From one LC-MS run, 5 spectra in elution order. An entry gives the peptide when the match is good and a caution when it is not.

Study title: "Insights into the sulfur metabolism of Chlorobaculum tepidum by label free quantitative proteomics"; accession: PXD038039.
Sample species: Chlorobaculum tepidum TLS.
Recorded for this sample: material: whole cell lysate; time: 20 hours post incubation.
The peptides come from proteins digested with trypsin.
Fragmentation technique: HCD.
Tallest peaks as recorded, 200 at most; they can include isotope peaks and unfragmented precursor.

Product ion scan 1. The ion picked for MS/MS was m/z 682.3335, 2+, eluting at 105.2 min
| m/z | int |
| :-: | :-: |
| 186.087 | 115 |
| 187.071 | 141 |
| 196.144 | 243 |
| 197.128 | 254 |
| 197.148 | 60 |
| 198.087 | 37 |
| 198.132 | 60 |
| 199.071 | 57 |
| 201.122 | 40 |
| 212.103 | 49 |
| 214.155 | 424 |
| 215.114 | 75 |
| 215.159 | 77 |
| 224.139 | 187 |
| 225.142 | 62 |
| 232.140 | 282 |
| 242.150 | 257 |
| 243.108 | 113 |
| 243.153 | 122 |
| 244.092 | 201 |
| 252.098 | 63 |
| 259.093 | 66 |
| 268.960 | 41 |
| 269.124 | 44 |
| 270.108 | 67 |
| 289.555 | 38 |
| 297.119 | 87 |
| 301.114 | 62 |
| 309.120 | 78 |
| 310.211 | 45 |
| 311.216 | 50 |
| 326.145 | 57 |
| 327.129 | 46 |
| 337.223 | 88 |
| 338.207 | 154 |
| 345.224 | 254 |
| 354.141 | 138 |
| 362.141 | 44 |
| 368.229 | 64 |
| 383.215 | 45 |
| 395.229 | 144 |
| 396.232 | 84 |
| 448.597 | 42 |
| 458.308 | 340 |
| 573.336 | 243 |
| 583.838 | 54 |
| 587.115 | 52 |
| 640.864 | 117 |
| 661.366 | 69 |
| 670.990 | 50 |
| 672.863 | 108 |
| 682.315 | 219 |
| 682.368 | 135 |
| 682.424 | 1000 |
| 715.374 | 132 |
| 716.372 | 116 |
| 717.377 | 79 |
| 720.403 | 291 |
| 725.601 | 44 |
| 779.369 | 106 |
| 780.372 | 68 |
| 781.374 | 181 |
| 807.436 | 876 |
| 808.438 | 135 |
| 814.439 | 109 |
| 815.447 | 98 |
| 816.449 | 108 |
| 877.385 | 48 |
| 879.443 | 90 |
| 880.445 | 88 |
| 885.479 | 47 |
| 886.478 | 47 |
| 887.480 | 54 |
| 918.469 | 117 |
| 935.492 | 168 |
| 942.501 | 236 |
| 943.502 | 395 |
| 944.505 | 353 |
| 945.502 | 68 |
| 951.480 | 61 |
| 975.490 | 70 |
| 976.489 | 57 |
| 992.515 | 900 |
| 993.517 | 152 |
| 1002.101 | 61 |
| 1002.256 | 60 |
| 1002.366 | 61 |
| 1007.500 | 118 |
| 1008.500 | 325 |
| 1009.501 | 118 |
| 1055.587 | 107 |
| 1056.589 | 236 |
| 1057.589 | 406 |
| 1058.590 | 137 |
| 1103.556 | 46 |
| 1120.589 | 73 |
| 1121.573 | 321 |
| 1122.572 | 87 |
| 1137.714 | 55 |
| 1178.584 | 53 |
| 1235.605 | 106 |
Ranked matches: {"GAGGEGQSFDILGR": "99%"}
Chemical formula: C57H90N18O21 | Theoretical neutral mass: 1362.6528 Da | Mass error: -0.3 ppm | Cleavages seen: 11 of 13 | Observed mass: 1362.652 Da | Residues whose order the peaks leave open: G1-A2, G13-R14
Peak assignments:
- y9, 992.52
- y7, 807.44
- y4, 458.31
- y6, 720.40
- y2, 232.14
- y3, 345.22
- y5, 573.34
- GGE internal, 244.09
- y8, 935.49
- y9 iso1, 993.52
- b5-H2O, 354.14
- y7 iso1, 808.44
- y8-NH3, 918.47
- b3, 186.09
- b4, 243.11
- y12, 1235.61
- y2-NH3, 215.11
- y9-NH3, 975.49
- GGEG internal, 301.11
- y9-NH3 iso1, 976.49
- y11, 1178.58
- y10-H2O, 1103.56

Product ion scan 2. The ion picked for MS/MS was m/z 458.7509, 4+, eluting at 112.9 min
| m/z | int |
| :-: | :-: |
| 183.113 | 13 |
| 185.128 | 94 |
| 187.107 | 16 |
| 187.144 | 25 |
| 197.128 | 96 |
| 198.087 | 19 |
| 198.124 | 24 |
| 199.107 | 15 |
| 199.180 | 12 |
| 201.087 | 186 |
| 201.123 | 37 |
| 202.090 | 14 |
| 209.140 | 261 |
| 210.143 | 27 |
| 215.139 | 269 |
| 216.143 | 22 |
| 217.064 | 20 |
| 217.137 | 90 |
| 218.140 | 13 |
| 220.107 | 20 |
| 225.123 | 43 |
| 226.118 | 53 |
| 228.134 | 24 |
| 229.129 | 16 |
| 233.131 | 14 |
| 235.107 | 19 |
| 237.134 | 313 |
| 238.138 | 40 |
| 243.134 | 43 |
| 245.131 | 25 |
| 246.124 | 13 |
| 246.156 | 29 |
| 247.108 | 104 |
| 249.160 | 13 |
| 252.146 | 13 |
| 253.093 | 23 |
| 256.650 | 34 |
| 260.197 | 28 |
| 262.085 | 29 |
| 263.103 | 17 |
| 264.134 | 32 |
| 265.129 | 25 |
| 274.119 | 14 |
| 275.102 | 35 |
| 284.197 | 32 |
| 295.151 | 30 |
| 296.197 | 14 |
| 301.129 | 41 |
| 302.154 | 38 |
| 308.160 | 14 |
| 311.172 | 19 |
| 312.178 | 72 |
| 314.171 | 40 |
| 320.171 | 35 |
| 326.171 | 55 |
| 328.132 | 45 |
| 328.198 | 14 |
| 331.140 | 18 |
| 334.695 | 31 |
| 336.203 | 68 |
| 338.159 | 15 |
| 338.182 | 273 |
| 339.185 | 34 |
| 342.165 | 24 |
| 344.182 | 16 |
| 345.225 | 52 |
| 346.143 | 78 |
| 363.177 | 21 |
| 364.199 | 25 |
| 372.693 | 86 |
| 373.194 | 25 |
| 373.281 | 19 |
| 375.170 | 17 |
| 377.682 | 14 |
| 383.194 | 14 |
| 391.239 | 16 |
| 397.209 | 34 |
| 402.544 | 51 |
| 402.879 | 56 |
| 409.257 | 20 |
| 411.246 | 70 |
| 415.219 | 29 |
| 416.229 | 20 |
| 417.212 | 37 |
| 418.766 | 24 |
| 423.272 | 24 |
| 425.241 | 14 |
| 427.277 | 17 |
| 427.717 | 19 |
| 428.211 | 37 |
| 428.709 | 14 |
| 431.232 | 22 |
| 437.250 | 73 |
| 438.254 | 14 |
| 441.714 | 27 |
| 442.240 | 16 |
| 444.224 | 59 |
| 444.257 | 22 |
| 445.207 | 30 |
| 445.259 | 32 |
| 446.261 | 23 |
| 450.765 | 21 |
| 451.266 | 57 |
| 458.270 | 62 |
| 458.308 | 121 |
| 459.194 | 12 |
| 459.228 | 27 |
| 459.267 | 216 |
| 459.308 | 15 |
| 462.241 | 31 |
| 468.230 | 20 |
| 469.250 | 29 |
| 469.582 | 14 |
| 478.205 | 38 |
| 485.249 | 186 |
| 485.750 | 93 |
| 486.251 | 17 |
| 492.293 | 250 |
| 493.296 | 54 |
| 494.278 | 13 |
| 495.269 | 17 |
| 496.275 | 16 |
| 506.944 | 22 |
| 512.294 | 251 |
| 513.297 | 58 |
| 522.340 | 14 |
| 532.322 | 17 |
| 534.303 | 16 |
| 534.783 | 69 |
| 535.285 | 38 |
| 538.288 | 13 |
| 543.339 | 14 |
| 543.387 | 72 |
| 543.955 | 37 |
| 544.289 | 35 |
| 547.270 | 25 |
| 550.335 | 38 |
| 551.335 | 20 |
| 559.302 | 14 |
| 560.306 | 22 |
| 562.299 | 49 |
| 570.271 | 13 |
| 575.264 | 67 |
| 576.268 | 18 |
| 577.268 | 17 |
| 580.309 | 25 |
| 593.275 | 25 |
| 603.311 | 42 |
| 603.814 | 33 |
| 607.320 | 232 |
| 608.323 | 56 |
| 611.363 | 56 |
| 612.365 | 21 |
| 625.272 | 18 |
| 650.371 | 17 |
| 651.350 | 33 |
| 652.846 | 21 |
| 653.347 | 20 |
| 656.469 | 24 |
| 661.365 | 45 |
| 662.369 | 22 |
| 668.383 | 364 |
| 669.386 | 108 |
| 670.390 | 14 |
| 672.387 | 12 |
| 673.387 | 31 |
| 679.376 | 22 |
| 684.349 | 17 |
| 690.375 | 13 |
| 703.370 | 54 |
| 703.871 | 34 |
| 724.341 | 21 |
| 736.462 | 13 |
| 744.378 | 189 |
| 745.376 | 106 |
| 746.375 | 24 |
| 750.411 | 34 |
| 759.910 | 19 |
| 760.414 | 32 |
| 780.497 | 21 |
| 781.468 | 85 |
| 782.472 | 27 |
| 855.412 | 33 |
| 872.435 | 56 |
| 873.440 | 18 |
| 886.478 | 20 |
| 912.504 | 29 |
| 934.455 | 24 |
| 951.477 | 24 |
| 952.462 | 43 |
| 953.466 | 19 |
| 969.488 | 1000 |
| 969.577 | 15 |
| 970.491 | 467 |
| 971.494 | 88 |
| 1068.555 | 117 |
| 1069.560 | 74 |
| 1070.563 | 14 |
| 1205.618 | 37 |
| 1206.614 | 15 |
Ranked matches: {"LAEITVHVPQHDFVAR": "99%"}
Chemical formula: C83H130N24O23 | Theoretical neutral mass: 1830.9741 Da | Mass error: +0.2 ppm | Cleavages seen: 13 of 15 | Observed mass: 1830.974 Da | Residues whose order the peaks leave open: L1-A2, A15-R16
Peak assignments:
- y8, 969.49
- y8 iso1, 970.49
- TVH internal, 338.18
- y4, 492.29
- y5, 607.32
- y6, 744.38
- y8^2, 485.25
- y9, 1068.56
- y6 iso1, 745.38
- b2, 185.13
- y8^2 iso1, 485.75
- y8 iso2, 971.49
- y6^2, 372.69
- y9 iso1, 1069.56
- TVHV internal, 437.25
- y9^2, 534.78
- VHV internal, 336.20
- ITVH internal, 451.27
- y10^3 iso1, 402.88
- y7, 872.44
- y5 iso1, 608.32
- EIT-H2O internal, 326.17
- y4 iso1, 493.30
- y12^2, 703.37
- y3, 345.23
- y10^3, 402.54
- y8-NH3, 952.46
- y10^2, 603.31
- b3, 314.17
- y9^2 iso1, 535.29
- PQHD internal, 478.21
- y10, 1205.62
- y7-NH3^2, 428.21
- TVH-H2O internal, 320.17
- y12^2 iso1, 703.87
- TVH internal iso1, 339.19
- y10^2 iso1, 603.81
- y7-NH3, 855.41
- y13^2 iso1, 760.41
- y2, 246.16
- y12^3, 469.25
- AEIT internal, 415.22
- y6^2 iso1, 373.19
- y6 iso2, 746.38
- y8-H2O, 951.48
- y13^3, 506.94
- PQHDFV internal, 724.34
- PQH internal, 363.18
- y11^2, 652.85
- y11^2 iso1, 653.35
- y8-NH3 iso1, 953.47
- y13^2, 759.91
- y7-H2O^2, 427.72
- y7 iso1, 873.44
- PQHDF internal, 625.27
- y8^2 iso2, 486.25
- EIT internal, 344.18
- y2-NH3, 229.13
- y10 iso1, 1206.61
- y12^3 iso1, 469.58
- TVHV internal iso1, 438.25
- y3-NH3, 328.20
- y9 iso2, 1070.56
- y7-NH3^2 iso1, 428.71
Another precursor seems to contribute: M[Oxidation]NIGILLK (2+, m/z 459.28): y2 260.20, b2 262.09, y3 373.28, b3 375.17, y5 543.39, y6 656.47

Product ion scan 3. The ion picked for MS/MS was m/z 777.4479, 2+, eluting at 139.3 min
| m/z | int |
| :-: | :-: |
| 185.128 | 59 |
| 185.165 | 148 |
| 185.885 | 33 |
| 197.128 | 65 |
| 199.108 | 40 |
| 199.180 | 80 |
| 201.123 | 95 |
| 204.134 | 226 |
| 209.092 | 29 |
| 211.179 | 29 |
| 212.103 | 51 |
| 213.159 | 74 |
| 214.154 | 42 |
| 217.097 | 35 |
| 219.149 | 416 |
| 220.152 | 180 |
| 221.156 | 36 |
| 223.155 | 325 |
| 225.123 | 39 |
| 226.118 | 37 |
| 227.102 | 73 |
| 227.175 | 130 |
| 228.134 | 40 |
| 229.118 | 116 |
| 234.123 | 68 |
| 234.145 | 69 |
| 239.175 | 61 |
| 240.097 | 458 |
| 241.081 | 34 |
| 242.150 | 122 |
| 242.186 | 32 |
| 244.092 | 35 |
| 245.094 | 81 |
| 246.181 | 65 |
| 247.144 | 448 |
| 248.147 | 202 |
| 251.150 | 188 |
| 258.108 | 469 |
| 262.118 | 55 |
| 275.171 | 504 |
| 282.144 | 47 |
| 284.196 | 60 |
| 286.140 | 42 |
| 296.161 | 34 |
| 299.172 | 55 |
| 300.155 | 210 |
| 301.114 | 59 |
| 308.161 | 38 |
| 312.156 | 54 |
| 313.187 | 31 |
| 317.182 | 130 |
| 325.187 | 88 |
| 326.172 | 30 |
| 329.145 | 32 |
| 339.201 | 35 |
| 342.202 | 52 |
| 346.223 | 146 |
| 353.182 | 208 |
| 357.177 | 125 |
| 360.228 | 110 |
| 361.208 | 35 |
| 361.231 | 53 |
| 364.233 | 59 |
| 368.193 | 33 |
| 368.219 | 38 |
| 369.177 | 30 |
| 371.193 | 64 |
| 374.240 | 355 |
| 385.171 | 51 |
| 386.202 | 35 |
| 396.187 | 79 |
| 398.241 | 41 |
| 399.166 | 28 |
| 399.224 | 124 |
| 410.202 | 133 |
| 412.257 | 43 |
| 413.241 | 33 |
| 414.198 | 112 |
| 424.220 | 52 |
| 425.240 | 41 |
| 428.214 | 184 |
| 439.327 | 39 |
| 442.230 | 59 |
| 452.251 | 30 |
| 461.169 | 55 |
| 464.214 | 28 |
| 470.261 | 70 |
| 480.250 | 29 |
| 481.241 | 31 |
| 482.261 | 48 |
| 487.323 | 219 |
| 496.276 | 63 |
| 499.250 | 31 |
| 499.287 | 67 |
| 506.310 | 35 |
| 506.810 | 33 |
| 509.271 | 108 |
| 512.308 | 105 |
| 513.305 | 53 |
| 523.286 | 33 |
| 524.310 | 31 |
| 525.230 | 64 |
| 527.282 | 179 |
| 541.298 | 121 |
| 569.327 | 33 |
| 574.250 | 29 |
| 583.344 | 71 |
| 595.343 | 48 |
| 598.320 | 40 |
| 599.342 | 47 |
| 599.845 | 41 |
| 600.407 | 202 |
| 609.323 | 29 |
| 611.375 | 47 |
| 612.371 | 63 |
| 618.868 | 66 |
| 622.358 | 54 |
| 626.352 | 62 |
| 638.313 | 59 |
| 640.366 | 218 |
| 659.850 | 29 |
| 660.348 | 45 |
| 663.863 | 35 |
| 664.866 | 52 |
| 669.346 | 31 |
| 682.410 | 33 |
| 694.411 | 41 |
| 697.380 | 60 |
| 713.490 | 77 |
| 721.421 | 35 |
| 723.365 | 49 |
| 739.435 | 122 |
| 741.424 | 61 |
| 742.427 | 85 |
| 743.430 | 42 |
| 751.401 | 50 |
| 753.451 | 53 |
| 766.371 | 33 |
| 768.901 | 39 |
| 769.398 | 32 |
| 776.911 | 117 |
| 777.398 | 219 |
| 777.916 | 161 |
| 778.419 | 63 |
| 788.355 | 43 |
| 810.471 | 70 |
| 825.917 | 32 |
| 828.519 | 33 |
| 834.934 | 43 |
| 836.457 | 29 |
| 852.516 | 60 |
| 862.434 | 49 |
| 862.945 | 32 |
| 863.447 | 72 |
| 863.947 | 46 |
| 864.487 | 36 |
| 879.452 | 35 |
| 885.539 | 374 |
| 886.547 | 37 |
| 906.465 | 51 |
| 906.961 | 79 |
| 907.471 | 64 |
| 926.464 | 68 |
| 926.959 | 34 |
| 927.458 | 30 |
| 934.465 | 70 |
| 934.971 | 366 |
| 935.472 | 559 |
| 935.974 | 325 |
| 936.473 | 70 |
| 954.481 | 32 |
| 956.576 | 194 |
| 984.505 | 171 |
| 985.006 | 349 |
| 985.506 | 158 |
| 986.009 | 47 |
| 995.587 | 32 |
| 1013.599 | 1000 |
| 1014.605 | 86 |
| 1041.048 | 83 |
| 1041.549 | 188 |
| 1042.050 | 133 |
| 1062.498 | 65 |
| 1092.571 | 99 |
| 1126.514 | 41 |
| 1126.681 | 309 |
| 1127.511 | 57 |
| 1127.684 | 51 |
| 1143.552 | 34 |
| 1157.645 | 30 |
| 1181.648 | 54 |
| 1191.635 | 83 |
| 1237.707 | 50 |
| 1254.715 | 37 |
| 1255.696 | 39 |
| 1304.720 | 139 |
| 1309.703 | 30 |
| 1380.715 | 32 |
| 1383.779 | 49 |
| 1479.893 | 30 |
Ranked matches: {"AVEQLGAGDILLVAGK": "99%"}
Chemical formula: C69H120N18O22 | Theoretical neutral mass: 1552.8825 Da | Mass error: -0.8 ppm | Cleavages seen: 13 of 15 | Observed mass: 1552.881 Da | Residues whose order the peaks leave open: A1-V2, G15-K16
Peak assignments:
- y11, 1013.60
- y3, 275.17
- y9, 885.54
- y4, 374.24
- y12, 1126.68
- y2, 204.13
- y5, 487.32
- b3, 300.16
- EQL-H2O internal, 353.18
- y6, 600.41
- y10, 956.58
- b4, 428.21
- b4-H2O, 410.20
- VEQ internal, 357.18
- GDIL internal, 399.22
- LGA internal, 242.15
- b5, 541.30
- y11 iso1, 1014.61
- y7, 713.49
- VEQL internal, 470.26
- y13-H2O^2, 618.87
- EQL internal, 371.19
- LVA internal, 284.20
- GAGD internal, 301.11
- QLG internal, 299.17
- a5, 513.31
- DIL internal, 342.20
- y12 iso1, 1127.68
- y13-NH3, 1237.71
- y14, 1383.78
- b3-H2O, 282.14
- GDI internal, 286.14
- b6, 598.32
- VAG internal, 228.13
- ILLV internal, 439.33
- y9 iso1, 886.55
- AGD internal, 244.09
- y8, 828.52
- b5-H2O, 523.29
- y11-H2O, 995.59
- b10, 954.48

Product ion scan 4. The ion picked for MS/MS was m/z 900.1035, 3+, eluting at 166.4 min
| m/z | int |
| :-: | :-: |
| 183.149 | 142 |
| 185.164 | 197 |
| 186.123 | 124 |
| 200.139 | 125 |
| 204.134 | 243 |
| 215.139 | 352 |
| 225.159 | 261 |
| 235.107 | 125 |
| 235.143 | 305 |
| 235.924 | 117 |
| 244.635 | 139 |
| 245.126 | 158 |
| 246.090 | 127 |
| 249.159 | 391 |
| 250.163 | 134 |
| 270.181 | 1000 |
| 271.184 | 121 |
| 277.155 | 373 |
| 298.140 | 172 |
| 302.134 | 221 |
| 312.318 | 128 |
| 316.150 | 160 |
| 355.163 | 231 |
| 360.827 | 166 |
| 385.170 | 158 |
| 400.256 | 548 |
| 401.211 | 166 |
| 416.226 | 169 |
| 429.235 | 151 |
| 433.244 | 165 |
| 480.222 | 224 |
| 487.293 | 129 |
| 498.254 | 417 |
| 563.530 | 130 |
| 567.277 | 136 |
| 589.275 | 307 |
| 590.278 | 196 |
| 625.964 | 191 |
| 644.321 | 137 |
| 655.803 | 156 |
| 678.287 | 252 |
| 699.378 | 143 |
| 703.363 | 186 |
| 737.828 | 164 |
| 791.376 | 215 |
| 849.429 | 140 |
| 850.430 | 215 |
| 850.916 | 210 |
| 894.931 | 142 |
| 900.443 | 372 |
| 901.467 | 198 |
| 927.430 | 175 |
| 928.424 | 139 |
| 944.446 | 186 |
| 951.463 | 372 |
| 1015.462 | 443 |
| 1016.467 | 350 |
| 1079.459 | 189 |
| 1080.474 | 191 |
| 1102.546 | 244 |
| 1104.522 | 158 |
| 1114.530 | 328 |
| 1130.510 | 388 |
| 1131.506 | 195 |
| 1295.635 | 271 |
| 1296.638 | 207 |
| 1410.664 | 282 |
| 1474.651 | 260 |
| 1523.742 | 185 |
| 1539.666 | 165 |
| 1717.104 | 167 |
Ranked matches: {"GVLYVDSLSLLDSSAVSHIM[Oxidation]DAM[Oxidation]SR": "60%", "something unlisted": "40%"}
Observed mass: 2697.289 Da
Peak assignments:
- b3, 270.18
- y9-CH4SO, 1015.46
- y9-CH4SO iso1, 1016.47
- y10-CH4SO, 1114.53
- y14-CH4SO, 1474.65
- y6-CH4SO, 678.29
- y4, 480.22
- y7-CH4SO, 791.38
- y9, 1079.46
- y4-CH4SO, 416.23
- b4, 433.24
- y2-NH3, 245.13
- y8-CH4SO, 928.42
- b3 iso1, 271.18

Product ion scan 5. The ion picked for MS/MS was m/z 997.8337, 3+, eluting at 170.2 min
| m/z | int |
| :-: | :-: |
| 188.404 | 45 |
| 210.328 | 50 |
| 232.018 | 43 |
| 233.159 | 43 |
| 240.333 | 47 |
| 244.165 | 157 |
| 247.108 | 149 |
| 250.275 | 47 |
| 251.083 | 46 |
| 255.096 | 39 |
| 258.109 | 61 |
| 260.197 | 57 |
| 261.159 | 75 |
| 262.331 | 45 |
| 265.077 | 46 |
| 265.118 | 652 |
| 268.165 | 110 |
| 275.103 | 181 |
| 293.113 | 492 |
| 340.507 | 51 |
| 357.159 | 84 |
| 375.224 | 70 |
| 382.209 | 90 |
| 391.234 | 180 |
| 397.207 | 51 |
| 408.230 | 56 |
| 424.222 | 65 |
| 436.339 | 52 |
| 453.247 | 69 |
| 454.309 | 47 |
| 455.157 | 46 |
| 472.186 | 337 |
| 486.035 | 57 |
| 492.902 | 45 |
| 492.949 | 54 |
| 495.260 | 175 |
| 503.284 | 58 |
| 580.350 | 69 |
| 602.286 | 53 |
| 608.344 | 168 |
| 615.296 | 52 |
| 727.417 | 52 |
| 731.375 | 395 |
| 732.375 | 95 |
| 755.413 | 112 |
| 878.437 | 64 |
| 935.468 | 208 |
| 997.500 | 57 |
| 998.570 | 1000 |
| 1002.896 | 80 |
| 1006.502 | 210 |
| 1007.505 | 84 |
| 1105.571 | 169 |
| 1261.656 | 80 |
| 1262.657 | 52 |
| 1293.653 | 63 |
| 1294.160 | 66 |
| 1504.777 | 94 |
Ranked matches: {"EYIPAVNAGIQEAMKDGVVAGFPMQDIK": "90%"}
Chemical formula: C133H211N33O41S2 | Theoretical neutral mass: 2990.4882 Da | Mass error: -3.0 ppm | Cleavages seen: 12 of 27 | Observed mass: 2990.479 Da | Residues whose order the peaks leave open: E1-Y2, P4-M14, K15-D16, G17-V18, P23-M24, I27-K28
Peak assignments:
- a2, 265.12
- b2, 293.11
- y6, 731.38
- PMQD internal, 472.19
- y9, 1006.50
- y8, 935.47
- b2-H2O, 275.10
- y10, 1105.57
- PAV internal, 268.17
- y6 iso1, 732.38
- y14, 1504.78
- PAVN internal, 382.21
- y9 iso1, 1007.51
- PMQ internal, 357.16
- y12, 1261.66
- y3, 375.22
- PAVNA internal, 453.25
- y25^2 iso1, 1294.16
- y7, 878.44
- y25^2, 1293.65
- QE internal, 258.11
- y4, 503.28
- y2, 260.20
- y12 iso1, 1262.66